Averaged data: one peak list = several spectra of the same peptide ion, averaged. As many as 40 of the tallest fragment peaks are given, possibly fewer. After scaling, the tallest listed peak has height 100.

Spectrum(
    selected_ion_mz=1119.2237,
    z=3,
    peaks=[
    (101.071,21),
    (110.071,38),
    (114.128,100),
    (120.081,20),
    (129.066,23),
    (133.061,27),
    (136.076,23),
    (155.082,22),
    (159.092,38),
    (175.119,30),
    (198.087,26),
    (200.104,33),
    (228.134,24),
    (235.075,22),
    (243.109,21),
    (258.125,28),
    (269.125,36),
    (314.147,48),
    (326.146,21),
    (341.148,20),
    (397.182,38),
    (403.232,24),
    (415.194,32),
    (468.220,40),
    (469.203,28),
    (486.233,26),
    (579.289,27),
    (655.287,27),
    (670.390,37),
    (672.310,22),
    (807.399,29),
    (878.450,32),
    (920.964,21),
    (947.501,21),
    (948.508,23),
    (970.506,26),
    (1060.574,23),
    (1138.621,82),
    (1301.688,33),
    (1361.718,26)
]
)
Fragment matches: 133.061 y1; 129.066 b2; 200.104 b3; 314.147 b4; 415.194 b5; 486.233 b6; 672.310 b7; 397.182 b5-H2O; 468.220 b6-H2O; 469.203 b6-NH3; 655.287 b7-NH3; 101.071 a2; 243.109 internal GAN; 110.071 imm(H); 136.076 imm(Y); 159.092 imm(W)
Leading candidate: AGANTAWVPSPTAATLHALHYHQTNVQSVQAN, tentative, 60%; or other, tentative, 40%

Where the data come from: Species: Escherichia coli. Note that fragmentation was by HCD.